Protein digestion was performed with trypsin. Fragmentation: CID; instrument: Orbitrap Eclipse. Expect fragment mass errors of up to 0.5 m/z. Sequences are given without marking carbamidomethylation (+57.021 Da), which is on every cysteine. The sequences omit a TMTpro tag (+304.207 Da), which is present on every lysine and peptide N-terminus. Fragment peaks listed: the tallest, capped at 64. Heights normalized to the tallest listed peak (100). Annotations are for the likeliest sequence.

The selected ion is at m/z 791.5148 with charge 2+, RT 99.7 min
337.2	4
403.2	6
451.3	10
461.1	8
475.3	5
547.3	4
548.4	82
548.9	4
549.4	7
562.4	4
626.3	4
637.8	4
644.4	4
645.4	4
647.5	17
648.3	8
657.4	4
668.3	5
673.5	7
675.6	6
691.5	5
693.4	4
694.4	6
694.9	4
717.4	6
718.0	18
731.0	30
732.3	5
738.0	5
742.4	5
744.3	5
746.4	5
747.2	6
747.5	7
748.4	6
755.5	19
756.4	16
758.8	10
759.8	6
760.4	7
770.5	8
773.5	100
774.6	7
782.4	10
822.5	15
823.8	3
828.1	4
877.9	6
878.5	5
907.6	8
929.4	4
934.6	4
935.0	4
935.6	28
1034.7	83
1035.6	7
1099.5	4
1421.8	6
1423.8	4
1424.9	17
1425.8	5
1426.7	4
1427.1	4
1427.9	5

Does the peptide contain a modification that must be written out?
No modifications to list.

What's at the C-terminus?
That is lysine (K).

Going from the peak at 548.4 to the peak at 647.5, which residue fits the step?
The separation is 99.1, consistent with valine (V) at residue mass 99.1.

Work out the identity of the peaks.
451.3 [y1], 548.4 [y2], 647.5 [y3], 475.3 [b2], 562.4 [b3], 822.5 [b5], 935.6 [b6], 1034.7 [b7], 657.4 [b4-H2O], 782.4 [prec-H2O 2+], 648.3 [y3 iso1], 1035.6 [b7 iso1]

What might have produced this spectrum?
GLSLFLVPK [high]

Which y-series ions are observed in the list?
y1, y2 and y3.